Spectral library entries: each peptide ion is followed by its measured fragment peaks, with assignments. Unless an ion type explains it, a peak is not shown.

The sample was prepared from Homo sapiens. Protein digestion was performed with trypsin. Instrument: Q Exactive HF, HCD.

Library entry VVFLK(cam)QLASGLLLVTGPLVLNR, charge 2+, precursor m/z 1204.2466
(175.119 9) [y1]
(199.144 23) [b2]
(346.212 68) [b3]
(402.246 22) [y3]
(427.265 10) [int LK(cam)Q]
(501.315 9) [y4]
(574.338 9) [int FLK(cam)Q]
(627.384 9) [b5-17]
(711.450 21) [y6]
(755.445 7) [b6-17]
(768.470 46) [y7]
(772.471 74) [b6]
(869.522 82) [y8]
(885.557 44) [b7]
(956.594 22) [b8]
(968.589 50) [y9]
(975.095 8) [y18^2]
(1025.617 7) [b9-18]
(1081.671 46) [y10]
(1194.756 46) [y11]
(1213.723 18) [b11]
(1307.831 18) [y12]
(1326.801 8) [b12]
(1364.872 68) [y13]
(1439.897 8) [b13]
(1451.899 85) [y14]
(1522.938 100) [y15]
(1636.027 57) [y16]
(1747.060 22) [y17-17]
(1764.080 47) [y17]
(1765.081 67) [y17 iso1]
P(correct): 90%